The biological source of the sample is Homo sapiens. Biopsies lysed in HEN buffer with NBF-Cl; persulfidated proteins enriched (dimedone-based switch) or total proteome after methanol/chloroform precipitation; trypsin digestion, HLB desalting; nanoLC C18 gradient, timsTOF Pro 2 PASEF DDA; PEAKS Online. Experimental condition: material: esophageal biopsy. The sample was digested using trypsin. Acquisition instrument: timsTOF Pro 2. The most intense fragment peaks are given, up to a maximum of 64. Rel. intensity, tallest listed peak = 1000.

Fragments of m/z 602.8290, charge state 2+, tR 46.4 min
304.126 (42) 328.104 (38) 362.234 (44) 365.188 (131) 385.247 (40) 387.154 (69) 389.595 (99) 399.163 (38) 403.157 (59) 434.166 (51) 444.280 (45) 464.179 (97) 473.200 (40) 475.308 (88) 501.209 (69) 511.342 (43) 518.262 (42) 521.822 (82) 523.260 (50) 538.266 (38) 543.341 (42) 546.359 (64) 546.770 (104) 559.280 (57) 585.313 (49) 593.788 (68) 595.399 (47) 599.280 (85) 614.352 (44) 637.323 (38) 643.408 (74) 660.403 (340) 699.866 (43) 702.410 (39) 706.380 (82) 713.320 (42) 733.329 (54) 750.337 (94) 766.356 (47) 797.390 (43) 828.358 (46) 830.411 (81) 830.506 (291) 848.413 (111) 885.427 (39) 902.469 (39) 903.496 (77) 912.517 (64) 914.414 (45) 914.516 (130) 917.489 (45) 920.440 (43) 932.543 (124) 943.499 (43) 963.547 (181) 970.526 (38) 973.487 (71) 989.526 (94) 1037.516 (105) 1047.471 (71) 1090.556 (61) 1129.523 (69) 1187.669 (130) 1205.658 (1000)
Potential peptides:
1. M[Dioxidation]KGDVVVSLPK, probability 0.40
Observed mass: 1203.643 Da
Explained peaks:
m/z 444.28: y4
m/z 464.18: b4
m/z 543.34: y5
m/z 830.41: b8-H2O
m/z 848.41: b8
m/z 943.50: b9-H2O